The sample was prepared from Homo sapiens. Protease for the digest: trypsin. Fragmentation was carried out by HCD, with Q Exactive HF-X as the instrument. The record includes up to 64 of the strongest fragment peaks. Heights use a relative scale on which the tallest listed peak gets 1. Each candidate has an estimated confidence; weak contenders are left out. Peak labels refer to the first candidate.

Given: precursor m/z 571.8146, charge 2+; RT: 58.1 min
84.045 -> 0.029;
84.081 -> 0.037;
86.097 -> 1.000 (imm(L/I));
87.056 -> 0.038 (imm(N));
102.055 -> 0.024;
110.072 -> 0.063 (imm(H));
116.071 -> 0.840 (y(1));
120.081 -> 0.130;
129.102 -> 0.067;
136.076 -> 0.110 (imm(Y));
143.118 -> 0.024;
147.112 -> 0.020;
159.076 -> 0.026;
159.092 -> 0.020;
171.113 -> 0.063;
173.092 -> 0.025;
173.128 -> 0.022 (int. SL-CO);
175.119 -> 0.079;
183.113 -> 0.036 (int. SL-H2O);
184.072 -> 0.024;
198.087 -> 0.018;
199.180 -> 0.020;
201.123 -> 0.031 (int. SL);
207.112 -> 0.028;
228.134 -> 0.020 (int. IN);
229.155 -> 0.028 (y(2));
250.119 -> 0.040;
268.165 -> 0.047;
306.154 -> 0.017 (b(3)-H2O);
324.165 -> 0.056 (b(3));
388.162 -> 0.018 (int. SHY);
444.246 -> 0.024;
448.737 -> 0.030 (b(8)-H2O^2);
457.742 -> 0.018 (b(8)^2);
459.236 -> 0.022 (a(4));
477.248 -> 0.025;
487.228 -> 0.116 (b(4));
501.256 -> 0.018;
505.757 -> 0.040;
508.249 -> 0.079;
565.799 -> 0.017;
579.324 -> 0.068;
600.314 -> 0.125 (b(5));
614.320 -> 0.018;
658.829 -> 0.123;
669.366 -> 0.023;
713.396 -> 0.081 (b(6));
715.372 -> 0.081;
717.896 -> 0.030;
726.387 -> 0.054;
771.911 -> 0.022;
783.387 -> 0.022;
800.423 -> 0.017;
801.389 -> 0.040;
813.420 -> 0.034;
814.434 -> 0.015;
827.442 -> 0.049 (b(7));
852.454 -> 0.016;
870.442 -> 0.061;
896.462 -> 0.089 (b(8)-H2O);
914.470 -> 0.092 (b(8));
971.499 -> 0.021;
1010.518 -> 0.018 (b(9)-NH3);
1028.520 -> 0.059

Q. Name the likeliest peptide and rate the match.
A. VSHYIINSLP (confident)

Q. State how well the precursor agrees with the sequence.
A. The deviation from the calculated m/z of 571.8139 is +1.3 ppm.

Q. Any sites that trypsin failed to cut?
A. Missed cleavages: none.

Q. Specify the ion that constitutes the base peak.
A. That's imm(L/I) at m/z 86.097, in other words the immonium ion of leucine or isoleucine.